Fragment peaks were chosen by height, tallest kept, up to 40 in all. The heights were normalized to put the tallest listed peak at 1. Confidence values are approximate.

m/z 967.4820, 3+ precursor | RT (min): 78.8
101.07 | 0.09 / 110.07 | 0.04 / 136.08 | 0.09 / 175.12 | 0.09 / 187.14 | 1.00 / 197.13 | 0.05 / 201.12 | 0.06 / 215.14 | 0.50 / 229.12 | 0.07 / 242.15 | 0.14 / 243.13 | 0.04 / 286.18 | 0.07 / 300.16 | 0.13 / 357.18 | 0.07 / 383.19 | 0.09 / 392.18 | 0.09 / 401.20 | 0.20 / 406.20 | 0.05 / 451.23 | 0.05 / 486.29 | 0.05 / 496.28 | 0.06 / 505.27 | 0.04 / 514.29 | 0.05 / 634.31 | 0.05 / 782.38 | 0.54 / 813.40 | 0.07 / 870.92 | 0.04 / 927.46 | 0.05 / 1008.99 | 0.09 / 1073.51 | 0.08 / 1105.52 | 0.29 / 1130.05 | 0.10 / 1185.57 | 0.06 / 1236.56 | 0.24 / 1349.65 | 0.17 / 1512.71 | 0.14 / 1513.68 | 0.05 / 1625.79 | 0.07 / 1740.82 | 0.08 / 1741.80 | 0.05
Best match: TLADLQLEYLDLYLMHWPYAFER (very high, 99%)
Calculated mass: 2899.4255 Da
Error: -0.5 ppm
Intensity explained: 97%
Backbone bonds with an ion: 17 of 22
Protein match: Aldo-keto reductase family 1 member A1 (AKR1A1, P14550)
Location: 98-120
Organism: Homo sapiens
Neutral mass: 2899.424 Da
Order not shown by the fragments: T1-L2, H16-W17, P18-A20, F21-E22
Assigned peaks: 187.14: a2; 782.38: y6; 215.14: b2; 1105.52: y8; 1236.56: y9; 401.20: b4; 1349.65: y10; 242.15: int(LQ); 1512.71: y11; 300.16: int(LAD); 1130.05: y17++; 136.08: immonium Y; 1008.99: y15++; 101.07: immonium Q; 383.19: b4-H2O; 392.18: int(YLD); 175.12: y1; 1073.51: y16++; 1740.82: y13; 286.18: b3; 229.12: int(DL); 813.40: y12++; 357.18: int(DLQ); 1625.79: y12; 1185.57: y18-NH3++; 201.12: int(DL-CO); 496.28: b5-H2O; 514.29: b5; 451.23: y3; 927.46: y14++; 197.13: b2-H2O; 486.29: a5; 406.20: int(LEY); 243.13: int(LE); 870.92: y13++; 505.27: int(YLDL); 110.07: immonium H

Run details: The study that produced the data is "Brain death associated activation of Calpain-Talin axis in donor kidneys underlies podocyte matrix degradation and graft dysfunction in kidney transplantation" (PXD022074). Organism: Homo sapiens. Experimental condition: run type: fraction series; material: kidney cortex biopsy, pooled; fraction: gel slice 16. Enzyme: trypsin. Source instrument: Q Exactive HF.